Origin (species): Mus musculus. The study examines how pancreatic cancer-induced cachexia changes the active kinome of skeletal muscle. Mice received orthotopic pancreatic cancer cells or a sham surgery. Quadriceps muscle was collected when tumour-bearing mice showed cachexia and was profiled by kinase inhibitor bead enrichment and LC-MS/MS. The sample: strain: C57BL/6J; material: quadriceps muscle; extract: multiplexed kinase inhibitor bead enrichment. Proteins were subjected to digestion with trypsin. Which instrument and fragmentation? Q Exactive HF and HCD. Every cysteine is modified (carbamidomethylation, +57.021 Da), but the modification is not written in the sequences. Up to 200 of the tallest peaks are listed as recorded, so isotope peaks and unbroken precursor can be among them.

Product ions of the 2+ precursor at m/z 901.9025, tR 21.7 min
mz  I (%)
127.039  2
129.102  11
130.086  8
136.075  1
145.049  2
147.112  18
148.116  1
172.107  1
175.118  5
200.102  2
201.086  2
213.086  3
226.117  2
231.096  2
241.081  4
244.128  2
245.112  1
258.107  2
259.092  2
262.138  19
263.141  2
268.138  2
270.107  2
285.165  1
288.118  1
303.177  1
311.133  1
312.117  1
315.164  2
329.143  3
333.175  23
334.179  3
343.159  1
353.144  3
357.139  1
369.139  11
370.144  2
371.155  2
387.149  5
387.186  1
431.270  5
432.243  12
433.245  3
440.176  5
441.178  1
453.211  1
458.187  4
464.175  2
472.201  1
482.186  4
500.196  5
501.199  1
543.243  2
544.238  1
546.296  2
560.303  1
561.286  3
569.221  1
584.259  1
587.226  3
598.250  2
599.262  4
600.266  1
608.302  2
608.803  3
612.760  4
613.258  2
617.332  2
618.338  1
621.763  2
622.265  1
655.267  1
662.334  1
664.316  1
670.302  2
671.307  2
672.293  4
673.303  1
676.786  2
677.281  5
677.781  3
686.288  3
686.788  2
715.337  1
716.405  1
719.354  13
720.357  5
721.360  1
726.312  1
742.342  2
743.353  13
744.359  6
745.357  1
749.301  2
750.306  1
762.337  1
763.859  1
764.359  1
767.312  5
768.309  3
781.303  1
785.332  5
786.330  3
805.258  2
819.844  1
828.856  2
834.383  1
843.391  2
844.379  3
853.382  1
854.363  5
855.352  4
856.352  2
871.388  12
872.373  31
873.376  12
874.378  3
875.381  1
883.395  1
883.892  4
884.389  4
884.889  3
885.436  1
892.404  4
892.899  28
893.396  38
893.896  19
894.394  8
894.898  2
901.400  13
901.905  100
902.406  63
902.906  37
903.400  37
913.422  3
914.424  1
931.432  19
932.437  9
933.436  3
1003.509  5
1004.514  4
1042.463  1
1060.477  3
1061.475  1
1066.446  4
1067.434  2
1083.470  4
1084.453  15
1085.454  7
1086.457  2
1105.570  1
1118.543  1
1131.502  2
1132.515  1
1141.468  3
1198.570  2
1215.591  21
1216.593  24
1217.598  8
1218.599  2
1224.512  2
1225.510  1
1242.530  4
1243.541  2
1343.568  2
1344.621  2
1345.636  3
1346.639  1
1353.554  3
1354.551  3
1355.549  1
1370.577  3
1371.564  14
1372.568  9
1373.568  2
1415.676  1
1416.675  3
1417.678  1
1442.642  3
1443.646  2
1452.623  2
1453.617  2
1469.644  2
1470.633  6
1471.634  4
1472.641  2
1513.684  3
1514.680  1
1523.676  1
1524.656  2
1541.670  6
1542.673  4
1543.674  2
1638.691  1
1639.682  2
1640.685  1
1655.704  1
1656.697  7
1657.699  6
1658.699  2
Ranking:
* QREEQ[+0.9840]AEPDGTEVADK 98%
Mods: deamidation on Q5 | Chemical formula: C72H115N21O33 | Theoretical neutral mass: 1801.7966 Da | Error: -3.4 ppm | Share of listed intensity explained: 73% | Backbone bonds with an ion: 13 of 15 | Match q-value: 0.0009 | Order not fixed by the main ion series: Q1-R2
Interpreted peaks: {"129.102": "y1-H2O", "130.086": "y1-NH3", "147.112": "y1", "148.116": "y1 M+1", "201.086": "internal-Q[+0.9840]A", "213.086": "internal-PD", "231.096": "internal-TE", "241.081": "internal-EE-H2O", "244.128": "y2-H2O", "245.112": "y2-NH3", "259.092": "internal-EE", "262.138": "y2", "263.141": "y2 M+1", "268.138": "b2-NH3", "270.107": "internal-PDG", "285.165": "b2", "288.118": "internal-GTE", "315.164": "y3-H2O", "333.175": "y3", "334.179": "y3 M+1", "371.155": "internal-PDGT", "387.186": "internal-GTEV", "432.243": "y4", "433.245": "y4 M+1", "500.196": "internal-PDGTE", "501.199": "internal-PDGTE M+1", "543.243": "b4", "544.238": "internal-REEQ[+0.9840]", "561.286": "y5", "599.262": "internal-PDGTEV", "600.266": "internal-PDGTEV M+1", "612.760": "b11-H2O 2+", "613.258": "b11-H2O 2+ M+1", "621.763": "b11 2+", "622.265": "b11 2+ M+1", "655.267": "b5-NH3", "662.334": "y6", "672.293": "b5", "677.281": "b12-H2O 2+", "677.781": "b12-H2O 2+ M+1", "686.288": "b12 2+", "686.788": "b12 2+ M+1", "719.354": "y7", "720.357": "y7 M+1", "721.360": "y7 M+2", "726.312": "b6-NH3", "762.337": "b14-H2O 2+", "819.844": "b15-H2O 2+", "828.856": "b15 2+", "834.383": "y8", "844.379": "a7", "854.363": "b7-H2O", "855.352": "b7-NH3", "856.352": "b7-NH3 M+1", "872.373": "b7", "873.376": "b7 M+1", "874.378": "b7 M+2", "875.381": "b7 M+3", "892.899": "prec-H2O 2+", "893.396": "prec-NH3 2+", "893.896": "prec-NH3 2+ M+1", "894.394": "prec-NH3 2+ M+2", "894.898": "prec-NH3 2+ M+3", "901.905": "prec 2+", "902.406": "prec 2+ M+1", "902.906": "prec 2+ M+2", "903.400": "prec 2+ M+3", "913.422": "y9-H2O", "914.424": "y9-H2O M+1", "931.432": "y9", "932.437": "y9 M+1", "933.436": "y9 M+2", "1042.463": "y10-H2O", "1060.477": "y10", "1061.475": "y10 M+1", "1066.446": "b9-H2O", "1067.434": "b9-NH3", "1084.453": "b9", "1085.454": "b9 M+1", "1086.457": "b9 M+2", "1131.502": "y11", "1141.468": "b10", "1224.512": "b11-H2O", "1225.510": "b11-H2O M+1", "1242.530": "b11", "1243.541": "b11 M+1", "1343.568": "a12", "1353.554": "b12-H2O", "1354.551": "b12-NH3", "1355.549": "b12-NH3 M+1", "1371.564": "b12", "1372.568": "b12 M+1", "1373.568": "b12 M+2", "1442.642": "a13", "1443.646": "a13 M+1", "1452.623": "b13-H2O", "1453.617": "b13-H2O M+1", "1470.633": "b13", "1471.634": "b13 M+1", "1472.641": "b13 M+2", "1524.656": "b14-NH3", "1541.670": "b14", "1542.673": "b14 M+1", "1543.674": "b14 M+2", "1638.691": "b15-H2O", "1639.682": "b15-NH3", "1640.685": "b15-NH3 M+1", "1656.697": "b15", "1657.699": "b15 M+1", "1658.699": "b15 M+2"}